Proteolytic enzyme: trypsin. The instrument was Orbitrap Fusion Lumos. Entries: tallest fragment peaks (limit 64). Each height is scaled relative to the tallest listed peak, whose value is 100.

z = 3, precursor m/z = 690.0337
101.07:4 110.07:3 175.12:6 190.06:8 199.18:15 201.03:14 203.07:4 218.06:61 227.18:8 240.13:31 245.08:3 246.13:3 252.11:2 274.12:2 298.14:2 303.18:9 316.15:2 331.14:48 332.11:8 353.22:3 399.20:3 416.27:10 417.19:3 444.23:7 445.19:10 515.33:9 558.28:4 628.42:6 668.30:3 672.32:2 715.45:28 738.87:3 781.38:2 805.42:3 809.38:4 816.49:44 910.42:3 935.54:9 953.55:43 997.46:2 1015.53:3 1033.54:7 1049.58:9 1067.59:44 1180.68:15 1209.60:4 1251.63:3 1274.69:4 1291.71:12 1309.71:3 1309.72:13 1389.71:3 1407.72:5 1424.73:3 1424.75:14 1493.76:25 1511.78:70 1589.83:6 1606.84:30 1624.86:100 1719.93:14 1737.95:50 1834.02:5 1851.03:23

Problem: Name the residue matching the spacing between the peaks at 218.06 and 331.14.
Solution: For a gap of 113.08, the match is leucine or isoleucine (L/I), with residue mass 113.08.

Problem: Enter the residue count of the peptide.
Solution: Residue count: 19.

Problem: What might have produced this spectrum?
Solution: GC[+57.0215]LILSDELNHTSLVLGAR - very strong

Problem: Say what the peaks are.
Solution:
y15	1624.86
y14	1511.78
b2	218.06
y16	1737.95
b3	331.14
y10	1067.59
y8	816.49
y9	953.55
y15-H2O	1606.84
y7	715.45
y14-H2O	1493.76
y17	1851.03
int LI-CO	199.18
y11	1180.68
y16-H2O	1719.93
y13	1424.75
y12	1309.72
y12-H2O	1291.71
y4	416.27
int LSDE	445.19
y10-H2O	1049.58
y5	515.33
y3	303.18
y9-H2O	935.54
int SDE	332.11
a2	190.06
int LI	227.18
b4	444.23
y6	628.42
y1	175.12
y13-NH3	1407.72
y17-NH3	1834.02
int SD	203.07
immonium H	110.07
int DE	245.08
int C[+57.0215]L-CO	246.13
int LSD	316.15
int C[+57.0215]L	274.12
int NH	252.11
int LSD-H2O	298.14